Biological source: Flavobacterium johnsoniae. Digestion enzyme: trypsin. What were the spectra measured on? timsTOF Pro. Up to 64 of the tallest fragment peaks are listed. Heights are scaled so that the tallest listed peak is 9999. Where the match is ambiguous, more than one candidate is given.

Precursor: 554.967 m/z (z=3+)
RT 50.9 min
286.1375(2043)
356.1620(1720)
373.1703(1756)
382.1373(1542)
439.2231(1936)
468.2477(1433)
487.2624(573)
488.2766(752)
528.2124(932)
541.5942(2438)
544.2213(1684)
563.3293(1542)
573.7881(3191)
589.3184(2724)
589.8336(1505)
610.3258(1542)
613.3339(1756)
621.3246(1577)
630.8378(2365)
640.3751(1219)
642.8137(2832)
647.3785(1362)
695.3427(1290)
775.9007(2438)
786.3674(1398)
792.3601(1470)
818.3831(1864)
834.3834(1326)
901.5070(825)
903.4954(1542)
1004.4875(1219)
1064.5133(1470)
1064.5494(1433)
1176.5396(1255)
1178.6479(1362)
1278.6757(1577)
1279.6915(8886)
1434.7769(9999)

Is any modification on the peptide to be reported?
No modifications to list.

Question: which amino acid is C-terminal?
Lysine, symbol K.

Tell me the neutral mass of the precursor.
First m/z − 1.00728, then × 3: 1661.879 Da.

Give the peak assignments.
1434.7769 y12, 589.3184 y9++, 630.8378 y10-H2O++, 286.1375 b3, 373.1703 internal-DGVT, 1278.6757 y10, 468.2477 b5-H2O, 1064.5494 y8, 640.3751 y5

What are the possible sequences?
LDGVTLYFNHEVKK (firm, 99%)

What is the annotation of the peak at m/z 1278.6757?
Peak at m/z 1278.6757, assigned y10: the last 10 residues (TLYFNHEVKK), charge 1+.

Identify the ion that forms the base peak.
The peak at m/z 1434.7769 is the ion y12, which here means the last 12 residues (GVTLYFNHEVKK), charge 1+.

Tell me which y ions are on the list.
y5, y8, y9, y10 and y12.